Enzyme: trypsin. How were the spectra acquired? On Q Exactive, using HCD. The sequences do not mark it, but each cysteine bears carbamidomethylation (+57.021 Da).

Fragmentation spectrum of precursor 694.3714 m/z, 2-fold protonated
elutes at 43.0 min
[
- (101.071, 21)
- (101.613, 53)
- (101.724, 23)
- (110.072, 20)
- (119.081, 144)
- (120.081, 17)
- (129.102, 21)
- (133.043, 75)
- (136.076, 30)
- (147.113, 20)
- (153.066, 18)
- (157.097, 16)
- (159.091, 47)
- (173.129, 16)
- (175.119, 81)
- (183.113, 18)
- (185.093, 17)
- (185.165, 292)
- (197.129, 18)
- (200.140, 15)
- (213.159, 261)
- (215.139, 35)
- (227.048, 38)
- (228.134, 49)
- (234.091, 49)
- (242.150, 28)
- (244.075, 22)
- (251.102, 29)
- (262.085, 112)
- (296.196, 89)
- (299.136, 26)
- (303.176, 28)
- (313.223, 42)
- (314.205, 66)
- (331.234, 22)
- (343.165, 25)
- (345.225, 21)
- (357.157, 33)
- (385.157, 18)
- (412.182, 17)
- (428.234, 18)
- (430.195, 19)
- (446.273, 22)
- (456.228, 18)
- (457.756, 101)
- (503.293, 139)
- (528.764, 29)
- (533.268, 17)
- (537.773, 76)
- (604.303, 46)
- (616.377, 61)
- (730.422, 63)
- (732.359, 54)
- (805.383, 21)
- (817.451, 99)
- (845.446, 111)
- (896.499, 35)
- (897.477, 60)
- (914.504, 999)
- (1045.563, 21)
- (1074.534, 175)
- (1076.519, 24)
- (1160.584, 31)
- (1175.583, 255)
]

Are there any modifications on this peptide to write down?
The answer is no.

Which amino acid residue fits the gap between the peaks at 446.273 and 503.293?
The distance between the peaks is 57.020, which fits the residue mass of glycine (G), 57.021.

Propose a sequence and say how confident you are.
VLTCPSNLGTGLR (firm)

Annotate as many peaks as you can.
{"imm. C(cam)": 133.043, "int. PS-CO": 157.097, "y1": 175.119, "int. PS": 185.093, "a2": 185.165, "int. LT-H2O": 197.129, "int. NL-CO": 200.140, "b2": 213.159, "int. LT": 215.139, "int. NL": 228.134, "int. TC-CO": 234.091, "int. TC-H2O": 244.075, "int. TC": 262.085, "b3-H2O": 296.196, "int. PSN": 299.136, "b3": 314.205, "y3": 345.225, "y4": 446.273, "b4-H2O": 456.228, "y9^2": 457.756, "y5": 503.293, "y10-H2O^2": 528.764, "y10^2": 537.773, "y6": 616.377, "y7": 730.422, "y8": 817.451, "y9-H2O": 896.499, "y9-NH3": 897.477, "y9": 914.504, "y10": 1074.534, "y11": 1175.583}

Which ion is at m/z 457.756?
At m/z 457.756: y9^2, corresponding to the last 9 residues (PSNLGTGLR), charge 2+.

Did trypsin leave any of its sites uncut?
It has none.